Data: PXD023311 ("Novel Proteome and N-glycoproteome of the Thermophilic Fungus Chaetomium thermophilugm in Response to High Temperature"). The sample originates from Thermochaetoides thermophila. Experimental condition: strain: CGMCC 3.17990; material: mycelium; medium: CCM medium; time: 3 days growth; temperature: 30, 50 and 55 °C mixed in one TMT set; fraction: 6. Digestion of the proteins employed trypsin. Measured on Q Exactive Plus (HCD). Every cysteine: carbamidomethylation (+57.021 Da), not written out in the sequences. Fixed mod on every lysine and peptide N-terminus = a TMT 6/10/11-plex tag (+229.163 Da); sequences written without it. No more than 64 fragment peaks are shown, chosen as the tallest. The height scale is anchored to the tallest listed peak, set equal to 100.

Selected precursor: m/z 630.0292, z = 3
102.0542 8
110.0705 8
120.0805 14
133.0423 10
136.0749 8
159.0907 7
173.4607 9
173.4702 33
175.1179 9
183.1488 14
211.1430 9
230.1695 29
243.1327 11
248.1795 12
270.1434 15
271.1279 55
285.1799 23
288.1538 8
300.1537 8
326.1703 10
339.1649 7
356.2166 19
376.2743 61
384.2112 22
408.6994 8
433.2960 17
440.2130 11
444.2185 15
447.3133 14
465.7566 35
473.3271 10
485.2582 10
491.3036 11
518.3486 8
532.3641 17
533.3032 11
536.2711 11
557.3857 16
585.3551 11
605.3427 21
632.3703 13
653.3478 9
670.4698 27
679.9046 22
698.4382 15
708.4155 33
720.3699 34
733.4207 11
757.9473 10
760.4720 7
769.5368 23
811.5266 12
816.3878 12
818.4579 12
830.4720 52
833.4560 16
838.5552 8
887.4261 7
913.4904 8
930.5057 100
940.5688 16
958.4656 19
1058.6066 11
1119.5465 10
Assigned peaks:
| m/z | ion |
|---|---|
| 175.12 | y_1 +R |
| 533.30 | y_5 |
| 632.37 | y_6 +V |
| 733.42 | y_7 +T |
| 830.47 | y_8 +P |
| 1119.55 | y_10 +CE |
| 557.39 | b_3 +LLT |
| 670.47 | b_4 +L |
| 769.54 | b_5 +V |
| 1058.61 | b_7 +CE |
| 102.05 | imm. E |
| 133.04 | imm. C(cam) |
| 230.17 | cleaved tag |
Assignment: LLTLVCEPTVASVTR, 99%
PTMs: only the fixed ones; Mass error: -2.4 ppm; Explained intensity: 20%; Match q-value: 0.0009; From protein: Nucleolar 27S pre-rRNA processing Urb2/Npa2 C-terminal domain-containing protein (CTHT_0022950, G0S4I5); Protein positions: 1260-1274